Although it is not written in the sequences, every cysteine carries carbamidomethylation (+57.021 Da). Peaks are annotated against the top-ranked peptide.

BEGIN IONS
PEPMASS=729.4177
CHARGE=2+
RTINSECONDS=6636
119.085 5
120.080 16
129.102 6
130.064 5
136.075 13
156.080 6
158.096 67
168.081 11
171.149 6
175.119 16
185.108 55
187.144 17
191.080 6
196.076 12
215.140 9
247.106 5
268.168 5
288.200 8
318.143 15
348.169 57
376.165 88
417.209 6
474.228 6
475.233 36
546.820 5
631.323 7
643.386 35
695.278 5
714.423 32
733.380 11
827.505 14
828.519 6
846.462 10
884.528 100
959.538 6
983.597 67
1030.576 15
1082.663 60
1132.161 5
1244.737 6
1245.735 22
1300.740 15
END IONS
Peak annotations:
- imm Y, 136.075
- y1, 175.119
- a1, 185.108
- y2, 288.200
- a2, 348.169
- b2, 376.165
- b3, 475.233
- b5, 631.323
- y6, 643.386
- y7, 714.423
- y8, 827.505
- y9, 884.528
- y10, 983.597
- y11, 1082.663
- y12, 1245.735
Hits:
#1 [Delta:H(2)C(2)]-WYVVGLAGNAILR, 0.80
Observed mass: 1456.821 Da

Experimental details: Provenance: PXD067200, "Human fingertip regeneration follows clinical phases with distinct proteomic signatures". Sample origin: Homo sapiens. Conditions of this sample: material: wound fluid; clinical group: fingertip amputation wound; treatment: silicone finger cap. Proteins were subjected to digestion with trypsin. Instrument for these spectra: Q Exactive HF.